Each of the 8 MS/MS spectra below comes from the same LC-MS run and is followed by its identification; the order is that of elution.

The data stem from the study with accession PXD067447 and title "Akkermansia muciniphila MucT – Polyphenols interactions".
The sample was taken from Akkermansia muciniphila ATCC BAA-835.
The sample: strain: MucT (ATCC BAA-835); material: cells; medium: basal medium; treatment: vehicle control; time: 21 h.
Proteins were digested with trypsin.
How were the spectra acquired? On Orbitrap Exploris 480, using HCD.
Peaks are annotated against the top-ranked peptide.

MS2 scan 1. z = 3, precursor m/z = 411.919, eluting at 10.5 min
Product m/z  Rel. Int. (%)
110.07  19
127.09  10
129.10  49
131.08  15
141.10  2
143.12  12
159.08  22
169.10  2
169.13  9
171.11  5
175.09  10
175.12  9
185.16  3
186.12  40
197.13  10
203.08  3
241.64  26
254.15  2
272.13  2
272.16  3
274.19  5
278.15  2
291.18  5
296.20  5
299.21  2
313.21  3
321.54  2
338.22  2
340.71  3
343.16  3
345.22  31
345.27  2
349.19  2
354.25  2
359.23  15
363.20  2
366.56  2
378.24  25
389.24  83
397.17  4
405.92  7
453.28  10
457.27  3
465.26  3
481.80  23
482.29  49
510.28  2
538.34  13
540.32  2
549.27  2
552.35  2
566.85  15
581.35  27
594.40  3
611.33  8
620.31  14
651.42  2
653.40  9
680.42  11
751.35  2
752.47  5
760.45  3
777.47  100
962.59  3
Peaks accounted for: {"175.12": "y1 +R", "274.19": "y2 +V", "345.22": "y3 +A", "482.29": "y4 +H", "241.64": "y4++", "581.35": "y5 +V", "291.18": "y5++", "680.42": "y6 +V", "340.71": "y6++", "777.47": "y7 +P", "389.24": "y7++", "453.28": "y8++ +K", "962.59": "y9 +G", "481.80": "y9++", "321.54": "y9+++", "538.34": "y10++ +L", "359.23": "y10+++", "566.85": "y11++ +G", "378.24": "y11+++", "159.08": "b2 +TG", "272.16": "b3 +L", "457.27": "b5 +GK", "653.40": "b7 +PV", "752.47": "b8 +V", "465.26": "y4-NH3", "760.45": "y7-NH3", "254.15": "b3-H2O", "131.08": "a2", "405.92": "prec-H2O+++", "143.12": "int. GL-CO", "169.13": "int. PV-CO", "171.11": "int. GL", "186.12": "int. GK", "197.13": "int. PV", "296.20": "int. PVV", "299.21": "int. LGK", "110.07": "Imm-H"}
ID: TGLGKPVVHAVR
How sure: confident, 99%
Elemental formula: C55H96N18O14
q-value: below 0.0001

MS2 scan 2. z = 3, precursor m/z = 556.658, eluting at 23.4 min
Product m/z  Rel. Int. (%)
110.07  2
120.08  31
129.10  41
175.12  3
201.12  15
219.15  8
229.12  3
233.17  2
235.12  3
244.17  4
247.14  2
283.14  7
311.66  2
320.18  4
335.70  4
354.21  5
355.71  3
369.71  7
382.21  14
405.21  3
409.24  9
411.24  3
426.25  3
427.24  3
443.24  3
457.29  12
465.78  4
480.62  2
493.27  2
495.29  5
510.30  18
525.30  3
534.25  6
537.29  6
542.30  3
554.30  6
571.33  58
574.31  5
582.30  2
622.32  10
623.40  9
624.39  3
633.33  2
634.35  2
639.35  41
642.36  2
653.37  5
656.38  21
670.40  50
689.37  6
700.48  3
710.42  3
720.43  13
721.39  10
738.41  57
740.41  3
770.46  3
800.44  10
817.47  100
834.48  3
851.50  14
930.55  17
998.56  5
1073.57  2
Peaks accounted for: {"244.17": "y2 +PK", "457.29": "y4 +GR", "571.33": "y5 +N", "670.40": "y6 +V", "335.70": "y6++", "817.47": "y7 +F", "409.24": "y7++", "930.55": "y8 +I", "465.78": "y8++", "656.38": "y12++", "720.43": "y13++ +K", "480.62": "y13+++", "229.12": "b2 +DI", "525.30": "b5 +KPA", "639.35": "b6 +N", "320.18": "b6++", "738.41": "b7 +V", "369.71": "b7++", "851.50": "b8 +I", "426.25": "b8++", "998.56": "b9 +F", "129.10": "y1-H2O", "554.30": "y5-NH3", "653.37": "y6-NH3", "800.44": "y7-NH3", "622.32": "b6-NH3", "311.66": "b6-NH3++", "721.39": "b7-NH3", "834.48": "b8-NH3", "201.12": "a2", "710.42": "a7", "219.15": "int. FV-CO", "247.14": "int. FV", "283.14": "int. PAN", "382.21": "int. PANV", "411.24": "int. KPAN", "427.24": "int. VNGR", "495.29": "int. PANVI", "642.36": "int. PANVIF", "120.08": "Imm-F"}
ID: DIKPANVIFVNGRPK
How sure: confident, 99%
Elemental formula: C76H126N22O20
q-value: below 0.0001

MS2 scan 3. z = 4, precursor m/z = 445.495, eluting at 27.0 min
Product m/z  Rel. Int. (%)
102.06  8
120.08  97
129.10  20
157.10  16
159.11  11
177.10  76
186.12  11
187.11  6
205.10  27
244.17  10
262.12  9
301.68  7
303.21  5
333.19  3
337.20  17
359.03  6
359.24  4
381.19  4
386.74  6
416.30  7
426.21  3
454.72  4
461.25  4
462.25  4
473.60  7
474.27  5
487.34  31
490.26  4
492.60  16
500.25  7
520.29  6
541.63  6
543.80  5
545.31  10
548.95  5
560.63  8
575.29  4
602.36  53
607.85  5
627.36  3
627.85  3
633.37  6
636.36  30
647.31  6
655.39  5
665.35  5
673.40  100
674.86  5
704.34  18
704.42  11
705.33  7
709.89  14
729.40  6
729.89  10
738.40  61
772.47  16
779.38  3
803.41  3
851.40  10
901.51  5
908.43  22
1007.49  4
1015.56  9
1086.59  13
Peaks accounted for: {"303.21": "y2 +RK", "416.30": "y3 +I", "487.34": "y4 +A", "244.17": "y4++", "602.36": "y5 +D", "301.68": "y5++", "673.40": "y6 +A", "337.20": "y6++", "772.47": "y7 +V", "386.74": "y7++", "901.51": "y8 +E", "1015.56": "y9 +N", "1086.59": "y10 +A", "543.80": "y10++", "607.85": "y11++ +K", "636.36": "y12++ +G", "709.89": "y13++ +F", "473.60": "y13+++", "738.40": "y14++ +G", "492.60": "y14+++", "541.63": "y15+++ +F", "560.63": "y16+++ +G", "157.10": "b2 +VG", "1007.49": "b10", "655.39": "y6-H2O", "627.36": "y12-H2O++", "627.85": "y12-NH3++", "729.40": "y14-H2O++", "729.89": "y14-NH3++", "803.41": "y15-NH3++", "129.10": "a2", "177.10": "int. GF-CO", "186.12": "int. GK", "205.10": "int. GF", "262.12": "int. GFG", "333.19": "int. FGK", "102.06": "Imm-E", "120.08": "Imm-F"}
ID: VGFGFGKANEVADAIRK
How sure: confident, 99%
Elemental formula: C80H127N23O23
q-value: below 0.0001

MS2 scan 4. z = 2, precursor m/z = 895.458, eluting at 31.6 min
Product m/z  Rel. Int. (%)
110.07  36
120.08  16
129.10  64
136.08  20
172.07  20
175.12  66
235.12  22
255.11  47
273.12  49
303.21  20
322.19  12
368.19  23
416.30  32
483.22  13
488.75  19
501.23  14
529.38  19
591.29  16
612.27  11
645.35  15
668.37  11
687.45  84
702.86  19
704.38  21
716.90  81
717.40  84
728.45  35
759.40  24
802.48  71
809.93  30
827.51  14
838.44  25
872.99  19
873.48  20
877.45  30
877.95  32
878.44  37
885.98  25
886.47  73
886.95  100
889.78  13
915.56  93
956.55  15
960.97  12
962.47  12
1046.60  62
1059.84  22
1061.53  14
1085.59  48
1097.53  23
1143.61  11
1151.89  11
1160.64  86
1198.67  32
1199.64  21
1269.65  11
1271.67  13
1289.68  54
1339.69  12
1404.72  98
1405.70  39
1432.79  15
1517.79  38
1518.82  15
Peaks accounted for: {"175.12": "y1 +R", "303.21": "y2 +K", "416.30": "y3 +L", "529.38": "y4 +I", "687.45": "y6 +SA", "802.48": "y7 +D", "915.56": "y8 +L", "1046.60": "y9 +M", "1160.64": "y10 +N", "1289.68": "y11 +E", "645.35": "y11++", "1404.72": "y12 +D", "702.86": "y12++", "1517.79": "y13 +L", "759.40": "y13++", "809.93": "y14++ +T", "838.44": "y15++ +G", "172.07": "b2 +NG", "273.12": "b3 +T", "501.23": "b5 +LD", "1143.61": "y10-NH3", "1271.67": "y11-H2O", "255.11": "b3-H2O", "368.19": "b4-H2O", "483.22": "b5-H2O", "612.27": "b6-H2O", "886.95": "prec-NH3++"}
ID: NGTLDENMLDSAILKR
How sure: confident, 99%
Elemental formula: C74H128N22O27S
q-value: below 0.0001

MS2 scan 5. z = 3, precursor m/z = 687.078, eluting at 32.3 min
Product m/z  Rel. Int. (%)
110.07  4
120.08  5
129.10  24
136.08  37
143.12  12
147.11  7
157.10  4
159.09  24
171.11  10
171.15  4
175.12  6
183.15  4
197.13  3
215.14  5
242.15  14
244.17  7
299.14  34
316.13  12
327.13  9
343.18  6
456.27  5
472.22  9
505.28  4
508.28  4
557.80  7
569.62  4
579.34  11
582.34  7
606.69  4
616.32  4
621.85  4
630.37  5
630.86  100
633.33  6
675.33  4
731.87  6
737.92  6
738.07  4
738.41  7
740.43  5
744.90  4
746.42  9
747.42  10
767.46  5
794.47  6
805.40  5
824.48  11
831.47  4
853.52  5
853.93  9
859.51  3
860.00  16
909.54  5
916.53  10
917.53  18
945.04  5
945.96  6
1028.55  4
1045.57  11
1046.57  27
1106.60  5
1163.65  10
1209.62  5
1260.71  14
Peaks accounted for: {"147.11": "y1 +K", "767.46": "y14++", "824.48": "y16++ +GG", "860.00": "y17++ +A", "909.54": "y18++ +V", "606.69": "y18+++", "945.04": "y19++ +A", "630.37": "y19+++", "171.11": "b2 +GL", "242.15": "b3 +A", "129.10": "y1-H2O", "143.12": "a2", "110.07": "Imm-H"}
ID: GLAVAGGHNAQGILKDALLIK
How sure: fairly confident, 90%
Elemental formula: C92H159N27O26
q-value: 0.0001
Further peaks fit a co-eluting peptide: YYEGLIQNFPK [z=2] - y2 244.17, b2 327.13, y4 505.28, y5 633.33, y6 746.42, y7 859.51, y8 916.53, y9 1045.57

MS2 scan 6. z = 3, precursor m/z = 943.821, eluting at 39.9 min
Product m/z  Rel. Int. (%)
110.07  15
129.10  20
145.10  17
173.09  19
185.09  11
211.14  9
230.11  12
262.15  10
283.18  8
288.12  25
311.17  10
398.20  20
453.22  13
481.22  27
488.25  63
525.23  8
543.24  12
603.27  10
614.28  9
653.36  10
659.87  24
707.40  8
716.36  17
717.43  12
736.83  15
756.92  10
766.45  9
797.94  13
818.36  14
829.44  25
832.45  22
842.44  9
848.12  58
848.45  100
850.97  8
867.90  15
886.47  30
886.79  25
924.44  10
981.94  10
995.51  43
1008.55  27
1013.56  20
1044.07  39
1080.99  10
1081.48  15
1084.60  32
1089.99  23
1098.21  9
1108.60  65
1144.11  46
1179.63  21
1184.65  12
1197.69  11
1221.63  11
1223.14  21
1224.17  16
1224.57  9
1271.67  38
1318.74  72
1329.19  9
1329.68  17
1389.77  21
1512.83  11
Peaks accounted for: {"850.97": "y17++", "1008.55": "y20++ +MIA", "1044.07": "y21++ +A", "1108.60": "y22++ +E", "1144.11": "y23++ +A", "1179.63": "y24++ +A", "1223.14": "y25++ +S", "1271.67": "y26++ +P", "1329.19": "y27++ +D", "173.09": "b2 +TA", "288.12": "b3 +D", "543.24": "b6 +PSA", "614.28": "b7 +A", "129.10": "y1-H2O", "525.23": "b6-H2O", "145.10": "a2", "230.11": "int. SAA", "1329.68": "y27++ iso1"}
ID: TADPSAAEAMIAAIKEARDSGNSLGGVVK
How sure: fairly confident, 85%
Elemental formula: C118H201N35O43S
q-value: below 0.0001

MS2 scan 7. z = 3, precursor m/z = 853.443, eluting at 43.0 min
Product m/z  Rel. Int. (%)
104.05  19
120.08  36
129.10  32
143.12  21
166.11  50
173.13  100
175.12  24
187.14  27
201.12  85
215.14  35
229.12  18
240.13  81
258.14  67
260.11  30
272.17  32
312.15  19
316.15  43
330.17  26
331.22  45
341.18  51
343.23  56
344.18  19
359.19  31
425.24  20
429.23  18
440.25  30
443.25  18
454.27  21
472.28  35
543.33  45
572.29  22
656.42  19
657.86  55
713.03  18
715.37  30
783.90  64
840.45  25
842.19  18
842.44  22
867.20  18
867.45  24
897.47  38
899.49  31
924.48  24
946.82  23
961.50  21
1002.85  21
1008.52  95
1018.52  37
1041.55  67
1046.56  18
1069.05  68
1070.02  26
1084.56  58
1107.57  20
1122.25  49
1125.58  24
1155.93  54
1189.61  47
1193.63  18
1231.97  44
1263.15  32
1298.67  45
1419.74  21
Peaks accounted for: {"175.12": "y1 +R", "472.28": "y4 +SLP", "543.33": "y5 +A", "899.49": "y8 +DQL", "1046.56": "y9 +F", "260.11": "b2 +MQ", "1107.57": "b9", "1018.52": "b8-H2O", "104.05": "Imm-M", "120.08": "Imm-F"}
ID: MQVIIHQWAFNGSFDQLASLPR
How sure: fairly confident, 90%
Elemental formula: C117H176N32O31S
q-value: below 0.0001

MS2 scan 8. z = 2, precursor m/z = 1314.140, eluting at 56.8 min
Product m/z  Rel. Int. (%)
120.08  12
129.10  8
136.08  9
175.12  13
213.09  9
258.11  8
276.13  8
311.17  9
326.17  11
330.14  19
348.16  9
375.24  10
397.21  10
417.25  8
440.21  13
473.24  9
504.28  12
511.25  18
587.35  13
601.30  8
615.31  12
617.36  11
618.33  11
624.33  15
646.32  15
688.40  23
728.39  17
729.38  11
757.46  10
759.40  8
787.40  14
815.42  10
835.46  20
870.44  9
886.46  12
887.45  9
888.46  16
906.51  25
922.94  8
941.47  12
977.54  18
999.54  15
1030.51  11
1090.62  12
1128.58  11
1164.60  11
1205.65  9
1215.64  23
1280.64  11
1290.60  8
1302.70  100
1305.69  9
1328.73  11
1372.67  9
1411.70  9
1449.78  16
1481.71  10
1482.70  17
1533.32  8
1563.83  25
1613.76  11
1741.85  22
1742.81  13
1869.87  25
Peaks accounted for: {"175.12": "y1 +R", "417.25": "y3 +LE", "587.35": "y5 +GI", "757.46": "y7 +GL", "1164.60": "y10 +EFM", "1481.71": "y13 +AMD", "276.13": "b3 +FGA", "646.32": "b7", "759.40": "b8 +L", "887.45": "b10 +GA", "618.33": "a7", "120.08": "Imm-F"}
ID: FGAEAGLLGAGAMAMDEFMGLGILER
How sure: fairly confident, 90%
Elemental formula: C115H183N29O35S3
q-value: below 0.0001